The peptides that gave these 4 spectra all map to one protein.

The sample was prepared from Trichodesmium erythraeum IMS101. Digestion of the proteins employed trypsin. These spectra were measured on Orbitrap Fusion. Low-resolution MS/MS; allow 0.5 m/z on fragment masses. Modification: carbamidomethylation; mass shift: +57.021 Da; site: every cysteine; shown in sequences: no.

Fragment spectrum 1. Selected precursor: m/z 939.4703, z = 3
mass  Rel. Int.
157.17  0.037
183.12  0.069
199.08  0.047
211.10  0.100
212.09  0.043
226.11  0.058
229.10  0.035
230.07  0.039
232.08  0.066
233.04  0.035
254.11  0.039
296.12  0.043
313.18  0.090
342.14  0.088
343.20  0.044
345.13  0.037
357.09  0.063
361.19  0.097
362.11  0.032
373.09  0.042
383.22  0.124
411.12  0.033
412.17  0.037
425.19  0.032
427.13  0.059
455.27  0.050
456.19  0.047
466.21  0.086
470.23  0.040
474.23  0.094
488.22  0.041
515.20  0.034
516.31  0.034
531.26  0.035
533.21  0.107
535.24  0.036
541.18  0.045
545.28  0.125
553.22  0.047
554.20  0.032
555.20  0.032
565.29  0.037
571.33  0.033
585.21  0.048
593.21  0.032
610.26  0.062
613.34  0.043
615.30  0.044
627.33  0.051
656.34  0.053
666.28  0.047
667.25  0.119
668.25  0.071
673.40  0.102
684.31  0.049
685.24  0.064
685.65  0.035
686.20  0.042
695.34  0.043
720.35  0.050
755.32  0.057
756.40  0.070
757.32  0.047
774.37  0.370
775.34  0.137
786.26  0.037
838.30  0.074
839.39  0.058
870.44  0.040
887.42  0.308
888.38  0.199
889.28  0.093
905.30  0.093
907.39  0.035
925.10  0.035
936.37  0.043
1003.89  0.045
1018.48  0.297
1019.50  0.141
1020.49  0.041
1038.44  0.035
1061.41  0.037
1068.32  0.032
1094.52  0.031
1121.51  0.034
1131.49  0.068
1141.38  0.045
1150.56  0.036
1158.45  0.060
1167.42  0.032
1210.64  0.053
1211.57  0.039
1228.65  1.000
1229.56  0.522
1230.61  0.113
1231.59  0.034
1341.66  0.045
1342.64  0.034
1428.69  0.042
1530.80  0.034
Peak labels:
y2 +GR: 232.08
y3 +E: 361.19
y4 +I: 474.23
y5 +A: 545.28
y6 +Q: 673.40
y7 +T: 774.37
y8 +L: 887.42
y9 +M: 1018.48
y10 +L: 1131.49
y11 +P: 1228.65
y12 +L: 1341.66
y13 +S: 1428.69
b5: 533.21
b9: 905.30
b12 +PGV: 1158.45
y6-NH3: 656.34
y11-H2O: 1210.64
b5-H2O: 515.20
y3 M+1: 362.11
y7 M+1: 775.34
y8 M+1: 888.38
y9 M+1: 1019.50
y11 M+1: 1229.56
y12 M+1: 1342.64
Proposed peptide: GYPNTPSGMPGVETSLPLMLTQAIEGR - 99%

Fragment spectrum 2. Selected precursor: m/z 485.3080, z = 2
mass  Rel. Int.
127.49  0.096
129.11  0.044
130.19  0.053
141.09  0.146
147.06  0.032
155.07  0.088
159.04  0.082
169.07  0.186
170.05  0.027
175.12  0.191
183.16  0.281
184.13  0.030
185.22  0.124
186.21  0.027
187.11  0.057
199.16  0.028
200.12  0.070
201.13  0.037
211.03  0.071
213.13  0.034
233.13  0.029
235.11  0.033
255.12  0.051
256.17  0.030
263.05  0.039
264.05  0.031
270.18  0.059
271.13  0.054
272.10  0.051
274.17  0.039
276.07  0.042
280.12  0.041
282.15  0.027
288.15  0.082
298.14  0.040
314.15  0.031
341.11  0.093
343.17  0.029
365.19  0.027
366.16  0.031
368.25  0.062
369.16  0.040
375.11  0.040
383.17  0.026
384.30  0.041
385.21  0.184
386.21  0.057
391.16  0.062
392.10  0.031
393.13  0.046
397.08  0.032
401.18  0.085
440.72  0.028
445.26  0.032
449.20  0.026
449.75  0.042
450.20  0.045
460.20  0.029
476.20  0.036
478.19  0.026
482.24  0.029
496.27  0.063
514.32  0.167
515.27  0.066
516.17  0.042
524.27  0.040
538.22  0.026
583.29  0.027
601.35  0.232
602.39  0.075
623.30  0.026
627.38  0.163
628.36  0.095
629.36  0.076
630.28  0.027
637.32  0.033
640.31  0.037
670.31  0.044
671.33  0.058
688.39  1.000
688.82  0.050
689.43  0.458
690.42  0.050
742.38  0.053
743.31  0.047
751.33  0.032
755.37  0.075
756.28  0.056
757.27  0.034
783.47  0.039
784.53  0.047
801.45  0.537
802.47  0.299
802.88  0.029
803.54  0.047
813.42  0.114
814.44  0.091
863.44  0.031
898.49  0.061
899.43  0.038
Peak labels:
y1 +R: 175.12
y2 +I: 288.15
y4 +LL: 514.32
y5 +S: 601.35
y6 +S: 688.39
y7 +I: 801.45
y8 +P: 898.49
b2 +AP: 169.07
b3 +I: 282.15
y2-H2O: 270.18
y6-NH3: 671.33
y7-H2O: 783.47
a2: 141.09
y3 or y7++: 401.18
y4 M+1: 515.27
y5 M+1: 602.39
y7 M+1: 802.47
y8 M+1: 899.43
Proposed peptide: APISSLLIR - 99%

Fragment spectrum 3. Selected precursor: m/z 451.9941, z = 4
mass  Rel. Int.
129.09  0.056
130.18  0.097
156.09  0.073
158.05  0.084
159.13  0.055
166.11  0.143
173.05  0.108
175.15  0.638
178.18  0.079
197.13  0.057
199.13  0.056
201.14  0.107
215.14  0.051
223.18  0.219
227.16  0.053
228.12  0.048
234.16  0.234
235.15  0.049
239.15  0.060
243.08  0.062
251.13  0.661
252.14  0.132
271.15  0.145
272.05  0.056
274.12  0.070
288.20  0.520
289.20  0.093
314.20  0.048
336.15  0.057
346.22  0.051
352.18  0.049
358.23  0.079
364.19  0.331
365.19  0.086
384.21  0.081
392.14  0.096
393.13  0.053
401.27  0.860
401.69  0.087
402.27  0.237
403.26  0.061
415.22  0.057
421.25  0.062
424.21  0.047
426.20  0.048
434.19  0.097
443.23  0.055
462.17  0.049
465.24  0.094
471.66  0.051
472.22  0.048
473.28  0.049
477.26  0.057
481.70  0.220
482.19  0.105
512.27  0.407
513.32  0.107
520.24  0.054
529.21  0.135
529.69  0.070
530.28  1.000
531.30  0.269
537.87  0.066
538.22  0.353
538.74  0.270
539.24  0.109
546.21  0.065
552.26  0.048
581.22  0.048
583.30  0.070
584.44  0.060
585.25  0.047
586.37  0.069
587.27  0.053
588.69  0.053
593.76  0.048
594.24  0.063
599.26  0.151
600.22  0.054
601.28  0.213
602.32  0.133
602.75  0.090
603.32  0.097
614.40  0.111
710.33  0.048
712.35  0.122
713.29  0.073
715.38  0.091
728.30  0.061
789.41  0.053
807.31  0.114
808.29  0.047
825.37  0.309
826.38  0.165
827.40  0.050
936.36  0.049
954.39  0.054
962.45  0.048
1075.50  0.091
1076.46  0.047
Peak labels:
y1 +R: 175.15
y2 +L: 288.20
y3 +L: 401.27
y3++: 201.14
y4 +E: 530.28
y5 +A: 601.28
b2 +LH: 251.13
b3 +I: 364.19
b4 +L: 477.26
b5 +H: 614.40
b6 +T: 715.38
b7++ +S: 401.69
b10 +TGD: 1075.50
b10++: 538.22
b11++ +E: 602.75
y1-NH3: 158.05
y2-NH3: 271.15
y3-NH3: 384.21
y4-H2O: 512.27
y5-H2O: 583.30
b3-H2O: 346.22
b10-H2O++: 529.21
a2: 223.18
y6-H2O or y13-H2O++: 712.35
b3 M+1: 365.19
y4 M+1: 531.30
b10 M+1: 1076.46
Proposed peptide: LHILHTSTGDEAELLR - 99%

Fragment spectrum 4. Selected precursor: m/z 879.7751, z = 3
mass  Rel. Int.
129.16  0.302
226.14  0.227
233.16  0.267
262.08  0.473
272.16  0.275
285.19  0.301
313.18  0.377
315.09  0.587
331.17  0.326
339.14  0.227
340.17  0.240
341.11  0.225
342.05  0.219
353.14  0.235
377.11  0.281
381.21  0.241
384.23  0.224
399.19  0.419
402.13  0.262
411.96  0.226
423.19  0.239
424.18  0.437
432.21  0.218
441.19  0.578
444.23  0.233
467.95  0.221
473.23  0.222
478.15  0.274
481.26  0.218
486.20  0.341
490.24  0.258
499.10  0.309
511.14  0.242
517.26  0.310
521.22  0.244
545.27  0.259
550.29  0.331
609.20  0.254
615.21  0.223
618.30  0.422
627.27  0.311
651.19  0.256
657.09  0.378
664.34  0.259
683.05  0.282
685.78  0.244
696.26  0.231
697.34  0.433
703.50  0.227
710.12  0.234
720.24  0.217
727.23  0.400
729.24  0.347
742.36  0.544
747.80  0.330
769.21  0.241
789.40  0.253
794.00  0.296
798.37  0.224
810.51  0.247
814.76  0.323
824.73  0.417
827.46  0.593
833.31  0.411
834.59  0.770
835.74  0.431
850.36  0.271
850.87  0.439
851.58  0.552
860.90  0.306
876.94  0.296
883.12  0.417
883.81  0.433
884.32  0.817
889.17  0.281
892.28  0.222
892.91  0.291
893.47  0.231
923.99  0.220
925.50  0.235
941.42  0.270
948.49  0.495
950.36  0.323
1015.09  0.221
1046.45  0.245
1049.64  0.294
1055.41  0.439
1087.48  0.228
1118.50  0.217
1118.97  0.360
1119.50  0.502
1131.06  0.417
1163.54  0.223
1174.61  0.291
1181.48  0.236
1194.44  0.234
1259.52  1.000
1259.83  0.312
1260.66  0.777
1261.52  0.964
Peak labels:
y2 +DK: 262.08
y3 +D: 377.11
y4 +L: 490.24
y6 +GA: 618.30
y8++ +TQ: 424.18
y9 +T: 948.49
y12 +PLT: 1259.52
y16++: 850.87
y17++ +M[Oxidation]: 923.99
y20++ +FLE: 1118.97
y24+++: 860.90
b4: 315.09
b5 +S: 402.13
b22++: 1131.06
b5-H2O: 384.23
a6: 521.22
Proposed peptide: GGVTSFLEM[Oxidation]PNTKPLTTTQGALDDK - 99%

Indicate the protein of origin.
Dihydroorotase, multifunctional complex type (Tery_2177, Q113B6).

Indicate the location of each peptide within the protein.
APISSLLIR (2-10), GGVTSFLEMPNTKPLTTTQGALDDK (89-113), LHILHTSTGDEAELLR (231-246), GYPNTPSGMPGVETSLPLMLTQAIEGR (318-344).

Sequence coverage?
77 of its 443 residues (17%).